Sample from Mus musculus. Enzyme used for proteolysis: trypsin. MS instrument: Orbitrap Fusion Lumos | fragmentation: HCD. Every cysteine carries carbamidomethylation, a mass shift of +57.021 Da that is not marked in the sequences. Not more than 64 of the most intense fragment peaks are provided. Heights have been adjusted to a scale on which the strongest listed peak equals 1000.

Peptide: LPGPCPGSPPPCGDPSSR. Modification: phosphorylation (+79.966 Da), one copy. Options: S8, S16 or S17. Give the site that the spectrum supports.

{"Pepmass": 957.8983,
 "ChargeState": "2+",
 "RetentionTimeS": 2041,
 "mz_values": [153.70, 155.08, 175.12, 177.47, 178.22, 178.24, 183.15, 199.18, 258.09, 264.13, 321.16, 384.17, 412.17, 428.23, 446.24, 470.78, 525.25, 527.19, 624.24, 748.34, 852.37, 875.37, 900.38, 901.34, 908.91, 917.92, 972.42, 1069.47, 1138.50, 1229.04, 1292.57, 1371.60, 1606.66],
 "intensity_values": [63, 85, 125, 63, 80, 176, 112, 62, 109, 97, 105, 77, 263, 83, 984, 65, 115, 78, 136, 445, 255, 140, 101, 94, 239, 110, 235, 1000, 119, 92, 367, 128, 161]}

Answer: S8 (LPGPCPGS[Phospho]PPPCGDPSSR). Placement on S8 fits y4 at 446.24, y9 at 972.42 and y10 at 1069.47; placement on S16 does not. The assignment to S8 agrees with y4 at 446.24, y9 at 972.42 and y10 at 1069.47, while the assignment to S17 does not.

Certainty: 99%
Peak assignments: 175.12 [y1] | 446.24 [y4] | 875.37 [y8] | 972.42 [y9] | 1069.47 [y10] | 525.25 [b5] | 428.23 [y4-H2O] | 1138.50 [y11-H3PO4] | 1292.57 [y13-H3PO4] | 1606.66 [y16-H3PO4] | 852.37 [y17-H3PO4(2+)] | 748.34 [b8-H3PO4] | 183.15 [a2] | 908.91 [precursor-H3PO4(2+)] | 155.08 [int(PG)] | 258.09 [int(PC)] | 412.17 [int(PGPC)] | 624.24 [int(PPPCGD)]